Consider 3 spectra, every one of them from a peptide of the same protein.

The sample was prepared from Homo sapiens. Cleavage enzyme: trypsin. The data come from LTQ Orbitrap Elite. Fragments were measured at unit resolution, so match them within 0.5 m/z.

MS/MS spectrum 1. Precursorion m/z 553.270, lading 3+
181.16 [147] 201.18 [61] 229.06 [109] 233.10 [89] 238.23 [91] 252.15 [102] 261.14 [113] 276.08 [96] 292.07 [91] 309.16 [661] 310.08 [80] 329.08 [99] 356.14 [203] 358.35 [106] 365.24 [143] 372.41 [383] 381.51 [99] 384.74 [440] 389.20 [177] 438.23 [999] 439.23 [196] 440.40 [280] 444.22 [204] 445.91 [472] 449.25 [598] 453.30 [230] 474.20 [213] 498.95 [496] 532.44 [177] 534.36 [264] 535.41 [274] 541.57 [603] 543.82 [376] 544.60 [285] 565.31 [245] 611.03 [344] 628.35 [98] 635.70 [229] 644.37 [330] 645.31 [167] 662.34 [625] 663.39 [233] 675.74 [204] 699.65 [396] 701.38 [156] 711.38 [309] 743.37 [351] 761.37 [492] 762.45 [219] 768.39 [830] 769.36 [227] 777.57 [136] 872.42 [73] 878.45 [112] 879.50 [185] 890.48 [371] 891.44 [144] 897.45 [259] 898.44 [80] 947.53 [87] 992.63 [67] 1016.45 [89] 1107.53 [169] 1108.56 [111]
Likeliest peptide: FLQDGTVEGC(cam)LEQR(+6)
Estimated confidence: almost certain, 99%
Peak annotations: {"181.16": "y1", "233.10": "a2", "261.14": "b2", "309.16": "y2", "372.41": "b7-18^2", "381.51": "b7^2", "384.74": "y6^2", "389.20": "b3", "438.23": "y3", "439.23": "y3 M+1", "440.40": "y7-18^2", "445.91": "b8^2", "449.25": "y7^2", "474.20": "b9^2", "498.95": "y8^2", "534.36": "y4-17", "611.03": "b11^2", "644.37": "b6-18", "662.34": "b6", "663.39": "b6 M+1", "699.65": "y12^2", "711.38": "y5", "743.37": "b7-18", "761.37": "b7", "762.45": "b7 M+1", "768.39": "y6", "769.36": "y6 M+1", "872.42": "b8-18", "890.48": "b8", "891.44": "b8 M+1", "897.45": "y7", "898.44": "y7 M+1", "947.53": "b9", "1107.53": "b10", "1108.56": "b10 M+1"}

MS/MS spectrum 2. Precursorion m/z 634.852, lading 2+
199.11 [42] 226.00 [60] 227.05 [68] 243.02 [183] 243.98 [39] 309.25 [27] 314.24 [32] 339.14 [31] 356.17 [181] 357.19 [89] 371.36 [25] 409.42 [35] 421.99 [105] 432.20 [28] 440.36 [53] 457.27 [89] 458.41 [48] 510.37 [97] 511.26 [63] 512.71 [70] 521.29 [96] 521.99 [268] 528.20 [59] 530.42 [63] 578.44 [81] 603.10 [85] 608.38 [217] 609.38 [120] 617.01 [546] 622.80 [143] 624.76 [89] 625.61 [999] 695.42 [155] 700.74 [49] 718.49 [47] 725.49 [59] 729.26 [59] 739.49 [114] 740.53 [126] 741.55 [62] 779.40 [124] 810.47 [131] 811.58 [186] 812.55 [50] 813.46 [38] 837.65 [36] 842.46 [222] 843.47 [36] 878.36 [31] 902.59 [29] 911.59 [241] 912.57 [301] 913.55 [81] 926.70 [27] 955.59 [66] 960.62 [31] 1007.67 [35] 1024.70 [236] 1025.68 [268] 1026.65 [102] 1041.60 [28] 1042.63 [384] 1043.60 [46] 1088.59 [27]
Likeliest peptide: LISLM(ox)SGELQR(+6)
Estimated confidence: almost certain, 99%
Peak annotations: {"309.25": "y2", "314.24": "b3", "409.42": "b4-18", "421.99": "y7^2", "521.99": "y9^2", "578.44": "y10^2", "608.38": "y5", "625.61": "precursor-18^2", "695.42": "y6", "718.49": "b7", "842.46": "y7", "843.47": "y7 M+1", "955.59": "y8", "960.62": "b9", "1042.63": "y9", "1043.60": "y9 M+1", "1088.59": "b10"}

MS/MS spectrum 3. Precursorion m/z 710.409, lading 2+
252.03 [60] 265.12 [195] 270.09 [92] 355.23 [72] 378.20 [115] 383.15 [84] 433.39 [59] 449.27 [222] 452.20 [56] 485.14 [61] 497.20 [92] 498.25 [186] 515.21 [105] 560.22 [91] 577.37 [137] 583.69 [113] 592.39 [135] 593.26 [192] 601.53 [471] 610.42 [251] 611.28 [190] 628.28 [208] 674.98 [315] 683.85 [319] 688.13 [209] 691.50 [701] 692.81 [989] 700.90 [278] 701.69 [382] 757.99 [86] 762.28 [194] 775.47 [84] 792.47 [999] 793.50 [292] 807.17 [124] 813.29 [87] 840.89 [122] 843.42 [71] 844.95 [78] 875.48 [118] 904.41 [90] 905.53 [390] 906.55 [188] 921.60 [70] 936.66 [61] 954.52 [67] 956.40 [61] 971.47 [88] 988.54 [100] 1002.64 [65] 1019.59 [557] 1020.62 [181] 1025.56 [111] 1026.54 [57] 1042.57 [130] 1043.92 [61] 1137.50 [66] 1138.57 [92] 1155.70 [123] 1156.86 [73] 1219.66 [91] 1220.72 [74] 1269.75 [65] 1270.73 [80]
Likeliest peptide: LSSLNLTNQALNK(+4)
Estimated confidence: almost certain, 99%
Peak annotations: {"265.12": "y2", "270.09": "b3-18", "378.20": "y3", "383.15": "b4-18", "449.27": "y4", "497.20": "b5-18", "498.25": "b5-17", "515.21": "b5", "577.37": "y5", "601.53": "y11-18^2", "610.42": "y11^2 or b6-18", "628.28": "b6", "691.50": "y6", "701.69": "precursor-18^2", "775.47": "y7-17", "792.47": "y7", "793.50": "y7 M+1", "843.42": "b8", "905.53": "y8", "906.55": "y8 M+1", "954.52": "b9-17", "971.47": "b9", "1002.64": "y9-17", "1019.59": "y9", "1020.62": "y9 M+1", "1025.56": "b10-17", "1026.54": "b10-17 M+1", "1042.57": "b10", "1137.50": "b11-18", "1138.57": "b11-17", "1155.70": "b11", "1156.86": "b11 M+1", "1219.66": "y11", "1220.72": "y11 M+1", "1269.75": "b12"}

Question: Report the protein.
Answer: C2 domain-containing protein 5 (C2CD5, Q86YS7).

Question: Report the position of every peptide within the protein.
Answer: LISLMSGELQR (195-205), FLQDGTVEGCLEQR (440-453), LSSLNLTNQALNK (733-745).

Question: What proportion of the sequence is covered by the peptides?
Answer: 4% (38 of 1000 residues).